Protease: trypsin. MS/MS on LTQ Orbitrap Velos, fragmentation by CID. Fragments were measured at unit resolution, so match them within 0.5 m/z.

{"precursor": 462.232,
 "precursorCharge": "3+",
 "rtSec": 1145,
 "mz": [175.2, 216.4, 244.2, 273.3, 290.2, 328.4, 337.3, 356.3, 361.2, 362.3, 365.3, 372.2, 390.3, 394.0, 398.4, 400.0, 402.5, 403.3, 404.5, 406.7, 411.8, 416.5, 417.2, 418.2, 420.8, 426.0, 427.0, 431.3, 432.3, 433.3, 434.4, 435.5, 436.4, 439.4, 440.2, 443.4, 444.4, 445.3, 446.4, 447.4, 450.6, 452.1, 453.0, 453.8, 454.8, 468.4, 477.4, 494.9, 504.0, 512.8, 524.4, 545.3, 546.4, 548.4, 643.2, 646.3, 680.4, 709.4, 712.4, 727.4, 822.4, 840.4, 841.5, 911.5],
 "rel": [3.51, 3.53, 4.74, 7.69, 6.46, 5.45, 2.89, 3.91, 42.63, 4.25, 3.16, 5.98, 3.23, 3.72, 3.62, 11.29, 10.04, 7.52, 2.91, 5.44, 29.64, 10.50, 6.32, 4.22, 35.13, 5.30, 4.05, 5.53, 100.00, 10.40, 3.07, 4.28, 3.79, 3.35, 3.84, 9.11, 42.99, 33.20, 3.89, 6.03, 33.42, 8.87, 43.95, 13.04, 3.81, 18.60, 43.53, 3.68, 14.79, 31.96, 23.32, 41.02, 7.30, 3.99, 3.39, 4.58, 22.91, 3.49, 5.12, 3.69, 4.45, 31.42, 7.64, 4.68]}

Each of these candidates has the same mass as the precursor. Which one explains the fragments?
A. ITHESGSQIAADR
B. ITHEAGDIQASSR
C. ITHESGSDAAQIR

A, i.e. ITHESGSQIAADR.

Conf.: 99%
Assignments: 175.2 y1; 290.2 y2; 337.3 y6^2; 361.2 y3; 362.3 y3 iso1; 411.8 b8-18^2; 420.8 b8^2; 432.3 y4; 433.3 y4 iso1; 453.0 y9^2; 468.4 b9-18^2; 477.4 b9^2; 504.0 b10-18^2; 512.8 b10^2; 545.3 y5; 546.4 y5 iso1; 548.4 b11^2; 712.4 b7; 840.4 b8; 841.5 b8 iso1